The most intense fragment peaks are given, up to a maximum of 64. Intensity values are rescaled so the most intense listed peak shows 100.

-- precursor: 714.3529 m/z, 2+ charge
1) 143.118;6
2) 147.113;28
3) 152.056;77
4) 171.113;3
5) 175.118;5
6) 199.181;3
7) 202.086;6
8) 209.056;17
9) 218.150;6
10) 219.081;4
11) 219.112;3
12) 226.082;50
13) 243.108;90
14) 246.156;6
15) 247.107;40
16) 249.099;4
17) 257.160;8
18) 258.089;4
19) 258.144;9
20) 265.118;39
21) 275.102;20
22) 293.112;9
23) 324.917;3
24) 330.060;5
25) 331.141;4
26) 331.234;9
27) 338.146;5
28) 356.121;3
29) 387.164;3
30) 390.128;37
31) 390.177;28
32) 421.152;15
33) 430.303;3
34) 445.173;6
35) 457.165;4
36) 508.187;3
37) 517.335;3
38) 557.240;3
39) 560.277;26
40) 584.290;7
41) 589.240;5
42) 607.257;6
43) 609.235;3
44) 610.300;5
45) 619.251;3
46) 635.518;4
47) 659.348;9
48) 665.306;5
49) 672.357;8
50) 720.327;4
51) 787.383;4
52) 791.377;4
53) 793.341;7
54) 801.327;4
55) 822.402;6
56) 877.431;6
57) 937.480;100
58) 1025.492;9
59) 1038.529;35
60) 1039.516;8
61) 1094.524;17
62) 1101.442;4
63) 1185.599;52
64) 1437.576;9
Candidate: NQFTPC[Carbamidomethyl]YSVLAK (0.99)
Calculated mass: 1426.6915 Da | Precursor error: -0.2 ppm | Bond coverage: 8 of 11 | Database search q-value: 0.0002 | Measured neutral mass: 1426.691 Da
Interpreted peaks: y1 at 147.11; y2 at 218.15; y3 at 331.23; y4 at 430.30; y5 at 517.34; y8 at 937.48; y9 at 1038.53; y10 at 1185.60; b2 at 243.11; b3 at 390.18; b2-NH3 at 226.08; internal-PC[Carbamidomethyl] at 258.09; internal-PC[Carbamidomethyl]Y at 421.15; internal-PC[Carbamidomethyl]YS at 508.19; internal-PC[Carbamidomethyl]YSV at 607.26

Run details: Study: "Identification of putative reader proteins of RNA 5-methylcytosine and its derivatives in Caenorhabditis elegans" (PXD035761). Biological source: Caenorhabditis elegans. Conditions of this sample: material: whole worm lysate, RNA bait pulldown; time: gravid adult; medium: NGM plates with E. coli HB101. For digestion, trypsin was used. Instrument of acquisition: Q Exactive. Multiply charged fragments may be listed at their singly charged m/z, since the data were charge-deconvoluted.